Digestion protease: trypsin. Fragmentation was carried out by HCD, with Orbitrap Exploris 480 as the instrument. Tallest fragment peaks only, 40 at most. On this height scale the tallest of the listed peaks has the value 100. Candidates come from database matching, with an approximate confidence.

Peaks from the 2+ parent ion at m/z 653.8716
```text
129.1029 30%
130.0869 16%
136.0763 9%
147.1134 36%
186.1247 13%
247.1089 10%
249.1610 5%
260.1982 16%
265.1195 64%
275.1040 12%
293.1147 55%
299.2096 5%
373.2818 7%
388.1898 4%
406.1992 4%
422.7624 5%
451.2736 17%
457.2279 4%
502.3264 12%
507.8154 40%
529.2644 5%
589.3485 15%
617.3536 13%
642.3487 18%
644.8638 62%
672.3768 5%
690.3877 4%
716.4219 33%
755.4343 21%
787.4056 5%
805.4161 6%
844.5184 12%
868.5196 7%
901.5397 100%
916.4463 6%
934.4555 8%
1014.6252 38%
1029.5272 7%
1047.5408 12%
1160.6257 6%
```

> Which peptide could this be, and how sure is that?
EYIGKVDELLK [0.99]

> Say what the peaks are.
147.11 y1, 260.20 y2, 373.28 y3, 502.33 y4, 617.35 y5, 716.42 y6, 844.52 y7, 422.76 y7(2+), 901.54 y8, 451.27 y8(2+), 1014.63 y9, 507.82 y9(2+), 589.35 y10(2+), 293.11 b2, 406.20 b3, 690.39 b6, 805.42 b7, 934.46 b8, 1047.54 b9, 1160.63 b10, 129.10 y1-H2O, 130.09 y1-NH3, 275.10 b2-H2O, 388.19 b3-H2O, 672.38 b6-H2O, 787.41 b7-H2O, 916.45 b8-H2O, 1029.53 b9-H2O, 265.12 a2, 644.86 parent-H2O(2+), 186.12 int GK, 299.21 int IGK, 457.23 int VDEL, 136.08 imm Y

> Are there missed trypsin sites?
Missed after K5; count 1.

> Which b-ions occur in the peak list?
b2, b3, b6, b7, b8, b9 and b10.

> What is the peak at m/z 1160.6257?
At m/z 1160.6257 the ion is b10, which denotes the first 10 residues (EYIGKVDELL), charge 1+.

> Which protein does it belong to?
Uncharacterized protein (C3Y92_17685, A0A4P6HQB5, Solidesulfovibrio carbinolicus), residues 165 to 175.